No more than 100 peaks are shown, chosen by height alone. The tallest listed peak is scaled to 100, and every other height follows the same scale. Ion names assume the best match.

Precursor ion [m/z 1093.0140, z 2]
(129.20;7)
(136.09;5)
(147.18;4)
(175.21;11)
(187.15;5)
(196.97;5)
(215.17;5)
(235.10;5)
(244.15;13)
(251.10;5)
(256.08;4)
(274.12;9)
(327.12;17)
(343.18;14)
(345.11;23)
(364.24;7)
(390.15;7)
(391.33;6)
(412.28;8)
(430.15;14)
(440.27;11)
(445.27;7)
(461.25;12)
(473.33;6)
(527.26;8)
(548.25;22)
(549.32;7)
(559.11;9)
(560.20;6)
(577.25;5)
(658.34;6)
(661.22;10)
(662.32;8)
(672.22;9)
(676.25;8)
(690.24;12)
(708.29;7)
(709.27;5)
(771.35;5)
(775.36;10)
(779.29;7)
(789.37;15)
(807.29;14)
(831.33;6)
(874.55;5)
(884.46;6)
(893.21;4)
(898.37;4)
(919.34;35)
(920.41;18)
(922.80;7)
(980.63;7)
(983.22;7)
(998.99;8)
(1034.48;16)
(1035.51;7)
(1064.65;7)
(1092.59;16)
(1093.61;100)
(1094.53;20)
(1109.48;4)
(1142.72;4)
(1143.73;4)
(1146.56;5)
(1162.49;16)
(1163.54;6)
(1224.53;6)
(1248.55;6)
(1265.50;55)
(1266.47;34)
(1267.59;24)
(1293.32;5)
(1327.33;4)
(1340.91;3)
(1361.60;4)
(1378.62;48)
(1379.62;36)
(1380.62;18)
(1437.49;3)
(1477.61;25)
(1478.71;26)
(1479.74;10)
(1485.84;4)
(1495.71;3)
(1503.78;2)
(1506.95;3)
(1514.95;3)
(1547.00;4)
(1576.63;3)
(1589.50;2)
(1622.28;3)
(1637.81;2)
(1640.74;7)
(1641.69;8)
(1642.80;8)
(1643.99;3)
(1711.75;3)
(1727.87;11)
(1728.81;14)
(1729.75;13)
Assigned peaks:
y1	175.21
y3	390.15
y4	461.25
y5	548.25
y6	661.22
y7	775.36
y9	919.34
y10	1034.48
y11	1162.49
y12	1265.50
y13	1378.62
y14	1477.61
y15	1640.74
y16	1727.87
b3	244.15
b4	345.11
b7	708.29
b8	807.29
b16	1637.81
y13-NH3	1361.60
b4-H2O	327.12
b6-H2O	527.26
b7-H2O	690.24
b8-H2O	789.37
b12-H2O	1248.55
a5	430.15
a8	779.29
imm. Y	136.09
y5 iso1	549.32
y10 iso1	1035.51
y11 iso1	1163.54
y13 iso1	1379.62
y14 iso1	1478.71
y15 iso1	1641.69
y16 iso1	1728.81
Call: AGDTISYVICQDGSNLSASQR [very strong]
Chemical formula: C89H145N27O35S | Error: +0.8 ppm | Observed mass: 2184.013 Da | Stretches of unproven order: A1-D3, G13-S14, S19-Q20

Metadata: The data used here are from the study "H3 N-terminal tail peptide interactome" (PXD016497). Sample from Xenopus laevis. Conditions of this sample: material: egg extract; extract: biotinylated H3.3 N-terminal tail peptide pull-down, streptavidin beads. Proteins were subjected to digestion with trypsin. Fragmentation was carried out by HCD, with Orbitrap Fusion as the instrument. Expect fragment mass errors of up to 0.5 m/z.